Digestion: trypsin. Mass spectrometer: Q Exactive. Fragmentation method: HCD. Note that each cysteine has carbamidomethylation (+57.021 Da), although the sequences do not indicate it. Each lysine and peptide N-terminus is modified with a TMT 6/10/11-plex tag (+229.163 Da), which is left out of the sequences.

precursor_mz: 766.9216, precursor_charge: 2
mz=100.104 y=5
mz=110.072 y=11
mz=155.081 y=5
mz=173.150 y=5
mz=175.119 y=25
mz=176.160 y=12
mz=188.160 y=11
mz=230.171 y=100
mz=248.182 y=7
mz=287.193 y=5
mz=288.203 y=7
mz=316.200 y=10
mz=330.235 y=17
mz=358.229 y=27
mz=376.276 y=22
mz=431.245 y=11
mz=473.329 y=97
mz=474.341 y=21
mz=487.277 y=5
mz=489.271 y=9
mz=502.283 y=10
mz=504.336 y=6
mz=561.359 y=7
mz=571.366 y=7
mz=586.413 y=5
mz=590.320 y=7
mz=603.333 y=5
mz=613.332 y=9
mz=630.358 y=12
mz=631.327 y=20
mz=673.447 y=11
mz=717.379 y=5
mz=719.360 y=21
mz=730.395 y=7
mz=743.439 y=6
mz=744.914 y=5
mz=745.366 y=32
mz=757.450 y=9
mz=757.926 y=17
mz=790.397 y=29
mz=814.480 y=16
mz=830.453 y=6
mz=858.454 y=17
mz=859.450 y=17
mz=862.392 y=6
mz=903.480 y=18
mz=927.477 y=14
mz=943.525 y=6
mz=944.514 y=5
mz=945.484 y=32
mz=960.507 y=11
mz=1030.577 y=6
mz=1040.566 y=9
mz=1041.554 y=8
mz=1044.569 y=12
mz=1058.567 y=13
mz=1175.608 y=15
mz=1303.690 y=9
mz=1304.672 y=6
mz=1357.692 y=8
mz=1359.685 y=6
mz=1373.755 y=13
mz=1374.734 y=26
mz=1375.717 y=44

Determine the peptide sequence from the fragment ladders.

Precursor neutral mass is 1531.829 Da (m/z 766.9216, charge state 2+).

y series read C-terminus first; origin at water plus a proton (19.018):
y1 175.119: +156.101 = R
y2 288.203: +113.084 = L/I
y? 630.358: +342.155 = a gap of unknown composition
y? 743.439: +113.081 = L/I
y? 814.480: +71.041 = A
y? 943.525: +129.045 = E
y? 1044.569: +101.044 = T
y? 1175.608: +131.039 = M
Interval from the last y ion to the full peptide (MH+): 357.23 = Q with the terminal +229.16

From a start of one proton (1.007), the b ions read from the N-terminal end:
b1 358.229: +357.222 = Q with the terminal +229.16
b2 489.271: +131.042 = M
b3 590.320: +101.049 = T
b4 719.360: +129.040 = E
b5 790.397: +71.037 = A
b6 903.480: +113.083 = L/I
b7 960.507: +57.027 = G

Joining the ladders at b 960.507 and y 288.203: 285.13 = a gap that could be E + R, or V + W

From these steps alone: QMTEALG<285.13>LR. Leu and Ile weigh the same, so both are written L.

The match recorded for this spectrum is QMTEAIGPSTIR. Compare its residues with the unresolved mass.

The gap of 285.13 is PST, calculated 285.132.
The whole peptide comes to 1531.823 Da, against 1531.829 measured.

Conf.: 0.99
Fragment assignments:
175.12,y1
288.20,y2
630.36,y6
743.44,y7
814.48,y8
943.53,y9
1044.57,y10
1175.61,y11
358.23,b1
489.27,b2
590.32,b3
719.36,b4
790.40,b5
903.48,b6
960.51,b7
613.33,y6-NH3
330.24,a1
230.17,whole tag